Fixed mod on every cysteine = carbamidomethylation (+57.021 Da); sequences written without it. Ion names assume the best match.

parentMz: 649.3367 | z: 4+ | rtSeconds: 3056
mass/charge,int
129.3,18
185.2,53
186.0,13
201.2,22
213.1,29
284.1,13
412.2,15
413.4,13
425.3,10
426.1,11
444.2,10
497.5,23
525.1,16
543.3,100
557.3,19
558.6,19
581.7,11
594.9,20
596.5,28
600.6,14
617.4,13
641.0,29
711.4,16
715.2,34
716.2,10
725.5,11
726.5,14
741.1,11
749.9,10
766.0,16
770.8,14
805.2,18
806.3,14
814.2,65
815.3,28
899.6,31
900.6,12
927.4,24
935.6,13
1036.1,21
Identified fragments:
- 899.6: y7
- 715.2: y12^2
- 814.2: y14^2 +PT
- 543.3: y14^3
- 935.6: y17^2 +AGD
- 213.1: b2 +VL
- 284.1: b3 +A
- 412.2: b4 +Q
- 525.1: b5 +L
- 596.5: b6 +A
- 725.5: b7 +E
- 641.0: b13^2
- 185.2: a2
- 600.6: y16^3 or y10^2
- 900.6: y7 iso1
Leading candidate: VLAQLAEAGDPTNDATKPWPESRK
ID confidence: fairly confident
Could also be: n/a
Modified residues: none; Error: +1.6 ppm; Share of listed intensity explained: 54%; Cleavages seen: 10 of 23; Stretches of unproven order: V1-L2, A8-D10, P11-T12, D14-K17, P18-K24

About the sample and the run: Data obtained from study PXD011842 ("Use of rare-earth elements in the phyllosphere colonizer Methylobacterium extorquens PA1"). Biological source: Methylorubrum extorquens PA1. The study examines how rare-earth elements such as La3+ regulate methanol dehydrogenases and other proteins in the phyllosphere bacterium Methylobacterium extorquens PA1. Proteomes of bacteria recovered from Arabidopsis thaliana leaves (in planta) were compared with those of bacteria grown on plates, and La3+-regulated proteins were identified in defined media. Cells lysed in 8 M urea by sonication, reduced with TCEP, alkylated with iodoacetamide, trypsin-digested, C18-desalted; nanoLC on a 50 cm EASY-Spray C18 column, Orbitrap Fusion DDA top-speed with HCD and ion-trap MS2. Sample conditions: strain: PA1; material: bacterial cells. Digestion of the proteins employed trypsin. Fragment spectra were generated by HCD and measured on Orbitrap Fusion. Fragment tolerance: 0.5 m/z.